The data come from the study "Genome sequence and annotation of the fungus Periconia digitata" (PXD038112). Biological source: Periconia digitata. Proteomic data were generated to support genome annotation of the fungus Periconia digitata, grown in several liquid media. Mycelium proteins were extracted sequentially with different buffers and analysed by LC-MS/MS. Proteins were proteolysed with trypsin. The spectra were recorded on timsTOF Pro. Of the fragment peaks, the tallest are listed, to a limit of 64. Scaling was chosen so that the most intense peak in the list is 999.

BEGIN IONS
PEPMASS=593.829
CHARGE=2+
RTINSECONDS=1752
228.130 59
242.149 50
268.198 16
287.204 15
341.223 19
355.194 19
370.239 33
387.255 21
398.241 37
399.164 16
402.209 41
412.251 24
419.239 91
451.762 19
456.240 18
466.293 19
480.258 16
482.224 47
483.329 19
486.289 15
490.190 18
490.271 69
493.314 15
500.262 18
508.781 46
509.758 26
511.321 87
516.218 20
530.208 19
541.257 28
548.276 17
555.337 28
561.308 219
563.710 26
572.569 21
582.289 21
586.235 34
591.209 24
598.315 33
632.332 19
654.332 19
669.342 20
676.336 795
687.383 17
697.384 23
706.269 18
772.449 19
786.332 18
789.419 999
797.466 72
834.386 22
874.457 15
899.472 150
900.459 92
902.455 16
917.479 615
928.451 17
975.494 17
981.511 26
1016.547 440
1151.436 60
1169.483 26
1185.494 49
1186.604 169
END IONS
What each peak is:
242.15 → int QI
398.24 → b(4)
402.21 → y(3)-NH3
419.24 → y(3)
456.24 → int VQID
483.33 → a(5)
490.27 → y(4)
493.31 → b(5)-H2O
500.26 → y(9)-NH3(2+)
508.78 → y(9)(2+)
511.32 → b(5)
561.31 → y(5)
676.34 → y(6)
697.38 → b(7)
789.42 → y(7)
899.47 → y(8)-H2O
900.46 → y(8)-NH3
917.48 → y(8)
1016.55 → y(9)
Best hit: AVVQIDAAPFR
ID confidence: almost certain, 99%
Modified residues: none
Elemental formula: C54H87N15O15
Backbone bonds with an ion: 7 of 10
Protein: 40S ribosomal protein S8 (PDIGIT_LOCUS12722, A0A9W4XVM4)
Residues: 100-110
Protein's organism: Periconia digitata